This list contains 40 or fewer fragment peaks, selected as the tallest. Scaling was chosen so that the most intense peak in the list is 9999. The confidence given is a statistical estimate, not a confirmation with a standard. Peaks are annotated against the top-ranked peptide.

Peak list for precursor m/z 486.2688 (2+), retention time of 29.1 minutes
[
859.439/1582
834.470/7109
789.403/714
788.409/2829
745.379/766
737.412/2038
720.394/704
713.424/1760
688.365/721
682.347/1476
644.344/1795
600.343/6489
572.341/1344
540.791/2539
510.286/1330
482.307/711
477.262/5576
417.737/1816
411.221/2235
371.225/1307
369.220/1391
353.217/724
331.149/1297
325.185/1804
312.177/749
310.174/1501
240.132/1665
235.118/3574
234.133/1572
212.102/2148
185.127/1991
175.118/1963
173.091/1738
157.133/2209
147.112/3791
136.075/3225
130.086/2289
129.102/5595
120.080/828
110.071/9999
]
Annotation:
147.112 y1 +K
310.174 y2 +Y
411.221 y3 +T
510.286 y4 +V
737.412 y6 +NI
834.470 y7 +P
417.737 y7++
235.118 b2 +HP
129.102 y1-H2O
130.086 y1-NH3
720.394 y6-NH3
331.149 b3-H2O
644.344 b6-H2O
477.262 precursor-H2O++
212.102 int. PN
325.185 int. PNI
688.365 int. PNIVTY
110.071 H immonium
136.075 Y immonium
ID: HPNIVTYK
How sure: 99%
Modifications: none; Formula: C45H70N12O12; Calculated mass: 970.5236 Da; Source protein: Serine/threonine-protein kinase Nek4 (NEK4, P51957); Position in protein: 62-69; Protein's organism: Homo sapiens; Measured neutral mass: 970.523 Da

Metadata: The biological material was derived from Homo sapiens. The protein sample was treated with trypsin for digestion. MS2 fragmentation method: HCD.